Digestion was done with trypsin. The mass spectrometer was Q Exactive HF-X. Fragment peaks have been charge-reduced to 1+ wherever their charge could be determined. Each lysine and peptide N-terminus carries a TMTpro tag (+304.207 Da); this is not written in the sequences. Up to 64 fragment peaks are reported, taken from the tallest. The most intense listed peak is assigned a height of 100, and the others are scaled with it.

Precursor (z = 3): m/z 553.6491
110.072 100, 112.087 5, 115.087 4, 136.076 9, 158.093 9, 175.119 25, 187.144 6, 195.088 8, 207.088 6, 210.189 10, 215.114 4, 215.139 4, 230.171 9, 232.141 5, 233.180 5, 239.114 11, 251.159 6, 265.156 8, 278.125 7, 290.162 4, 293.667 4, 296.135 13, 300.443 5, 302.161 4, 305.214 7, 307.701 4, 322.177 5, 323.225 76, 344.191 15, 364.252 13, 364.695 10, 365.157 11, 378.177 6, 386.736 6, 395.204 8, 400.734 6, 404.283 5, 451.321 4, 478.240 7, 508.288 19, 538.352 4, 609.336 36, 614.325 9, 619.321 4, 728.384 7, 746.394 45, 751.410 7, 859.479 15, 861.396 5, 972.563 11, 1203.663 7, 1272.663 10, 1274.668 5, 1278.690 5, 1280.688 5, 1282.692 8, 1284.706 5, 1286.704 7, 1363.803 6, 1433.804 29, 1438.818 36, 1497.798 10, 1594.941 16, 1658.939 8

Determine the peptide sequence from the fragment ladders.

In neutral form, the 3+ precursor at m/z 553.6491 has a mass of 1657.925 Da.

From the C-terminus, the y series, with water plus one proton (19.018) as its origin:
y1 175.119: +156.101 = R
y2 232.141: +57.022 = G
y3 395.204: +163.063 = Y
y4 508.288: +113.084 = L/I
y5 609.336: +101.048 = T
y6 746.394: +137.058 = H
y7 859.479: +113.085 = L/I
y8 972.563: +113.084 = L/I
Remaining mass between the last y ion and MH+: 686.37 = a gap (residues unknown)

Result: {686.37}LLHTLYGR, incomplete where a mass is shown. L stands for leucine or isoleucine, which have the same mass.

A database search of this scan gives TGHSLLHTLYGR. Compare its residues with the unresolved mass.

The gap of 686.37 is [TMTpro]-TGHS, calculated 686.367.
Peptide mass: 1657.922 Da (calculated).

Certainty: 99%
Fragment matches: y1 +R (175.119) | y2 +G (232.141) | y3 +Y (395.204) | y4 +L (508.288) | y5 +T (609.336) | y6 +H (746.394) | y7 +L (859.479) | y8 +L (972.563) | b4^2 (344.191) | b5^2 +L (400.734) | y1-NH3 (158.093) | y2-NH3 (215.114) | y3-NH3 (378.177) | y6-H2O (728.384) | y6-H2O^2 (364.695) | p (1658.939) | internal TL-CO (187.144) | internal GH (195.088) | internal TL (215.139) | internal HT (239.114) | H immonium (110.072) | R-NH3 immonium (112.087) | Y immonium (136.076) | intact tag (305.214)